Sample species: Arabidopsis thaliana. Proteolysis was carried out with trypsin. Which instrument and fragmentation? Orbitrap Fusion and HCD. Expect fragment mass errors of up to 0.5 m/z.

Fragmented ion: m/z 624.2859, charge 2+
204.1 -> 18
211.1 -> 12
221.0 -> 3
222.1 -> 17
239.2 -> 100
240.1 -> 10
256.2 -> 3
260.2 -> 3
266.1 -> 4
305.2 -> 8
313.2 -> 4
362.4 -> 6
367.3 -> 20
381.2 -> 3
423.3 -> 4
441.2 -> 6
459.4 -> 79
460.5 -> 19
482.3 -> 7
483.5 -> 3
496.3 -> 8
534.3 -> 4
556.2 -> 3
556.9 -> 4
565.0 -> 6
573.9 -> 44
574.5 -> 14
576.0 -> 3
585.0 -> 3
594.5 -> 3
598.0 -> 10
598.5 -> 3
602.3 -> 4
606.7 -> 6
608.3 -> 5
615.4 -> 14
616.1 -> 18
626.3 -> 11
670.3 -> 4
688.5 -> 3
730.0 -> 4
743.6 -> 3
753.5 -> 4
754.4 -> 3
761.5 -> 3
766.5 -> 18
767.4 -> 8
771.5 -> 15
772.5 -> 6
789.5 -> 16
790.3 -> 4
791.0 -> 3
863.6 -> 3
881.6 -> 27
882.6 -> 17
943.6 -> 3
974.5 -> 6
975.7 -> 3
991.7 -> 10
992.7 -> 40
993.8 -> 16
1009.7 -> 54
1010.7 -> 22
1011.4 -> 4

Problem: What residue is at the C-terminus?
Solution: K = lysine.

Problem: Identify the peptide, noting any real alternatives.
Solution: THQDGSYPGTGK (confident)

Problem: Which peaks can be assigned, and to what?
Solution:
204.1	y2
211.1	a2
239.2	b2
305.2	y3
362.4	y4
367.3	b3
459.4	y5
460.5	y5 isotope
482.3	b4
483.5	b4 isotope
573.9	y11 2+
608.3	b6-H2O
615.4	precursor-H2O 2+
626.3	b6
761.5	a7
766.5	y8
767.4	y8 isotope
771.5	b7-H2O
789.5	b7
790.3	b7 isotope
863.6	y9-H2O
881.6	y9
882.6	y9 isotope
943.6	b9
991.7	y10-H2O
1009.7	y10
1010.7	y10 isotope

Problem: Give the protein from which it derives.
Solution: Histone deacetylase 14, chloroplastic (HDA14, Q941D6), residues 261 to 272; the same sequence is also encoded elsewhere (other genes: 3).

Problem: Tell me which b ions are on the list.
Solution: b2, b3, b4, b6, b7 and b9.